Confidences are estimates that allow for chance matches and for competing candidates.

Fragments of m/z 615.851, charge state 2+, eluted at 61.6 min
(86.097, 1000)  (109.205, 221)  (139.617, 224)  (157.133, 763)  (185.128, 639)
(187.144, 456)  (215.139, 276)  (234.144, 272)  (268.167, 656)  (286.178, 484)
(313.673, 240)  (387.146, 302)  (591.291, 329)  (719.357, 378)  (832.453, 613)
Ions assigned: 234.144 [y2]; 591.291 [y5]; 719.357 [y6]; 832.453 [y7]; 185.128 [b2]; 286.178 [b3]; 268.167 [b3-H2O]; 157.133 [a2]; 187.144 [internal TL-CO]; 215.139 [internal TL]; 86.097 [L/I immonium]
Matches:
* LATLLQEEVSK, 99%
PTMs: none; Formula: C54H95N13O19; Share of listed intensity explained: 86%; Bond coverage: 6 of 10; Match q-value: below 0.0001; Taxon: Streptococcus pneumoniae; Neutral mass: 1229.687 Da; Order not shown by the fragments: L1-A2, E7-V9, S10-K11

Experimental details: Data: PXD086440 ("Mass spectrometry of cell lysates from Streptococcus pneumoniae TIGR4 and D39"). Species in the dataset: Streptococcus pneumoniae TIGR4 and Streptococcus pneumoniae D39. Digestion of the proteins employed trypsin. Which instrument? Q Exactive HF.